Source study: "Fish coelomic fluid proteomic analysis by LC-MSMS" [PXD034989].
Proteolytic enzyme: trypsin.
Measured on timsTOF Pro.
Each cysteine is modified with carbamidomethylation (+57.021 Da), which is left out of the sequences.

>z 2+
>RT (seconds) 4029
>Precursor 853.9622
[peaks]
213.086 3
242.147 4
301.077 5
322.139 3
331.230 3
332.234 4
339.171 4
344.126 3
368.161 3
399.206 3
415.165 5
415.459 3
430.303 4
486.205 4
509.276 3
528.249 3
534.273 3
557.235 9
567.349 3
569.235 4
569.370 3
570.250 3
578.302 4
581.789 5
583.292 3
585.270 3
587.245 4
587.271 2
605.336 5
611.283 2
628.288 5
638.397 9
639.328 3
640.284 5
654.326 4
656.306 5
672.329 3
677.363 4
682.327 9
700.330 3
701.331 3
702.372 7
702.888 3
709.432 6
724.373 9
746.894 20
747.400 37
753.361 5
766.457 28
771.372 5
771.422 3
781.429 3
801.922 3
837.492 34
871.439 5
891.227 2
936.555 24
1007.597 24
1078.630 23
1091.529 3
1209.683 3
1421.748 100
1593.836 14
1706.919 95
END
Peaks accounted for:
331.230 y3
430.303 y4
638.397 y6
709.432 y7
766.457 y8
837.492 y9
936.555 y10
1007.597 y11
1078.630 y12
1209.683 y13
605.336 y13++
1421.748 y15
746.894 y16++
1593.836 y17
700.330 b7
771.372 b8
639.328 b14++
724.373 b16++
702.372 y15-H2O++
611.283 b6-H2O
682.327 b7-H2O
753.361 b8-H2O
1706.919 precursor
213.086 int(PD)
242.147 int(AAV)
344.126 int(PDM)
415.165 int(APDM)
585.270 int(PDMAAV)
Rank 1: ITAPDMAAVAGAAHVAIK (near certain, 99%)
Molecular formula: C75H127N21O22S
Monoisotopic mass: 1705.9185 Da
Mass error: -5.1 ppm
Matched intensity: 73%
Cleavages seen: 14 of 17
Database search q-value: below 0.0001
Precursor neutral mass: 1705.910 Da
Order not shown by the fragments: P4-D5, A13-H14, I17-K18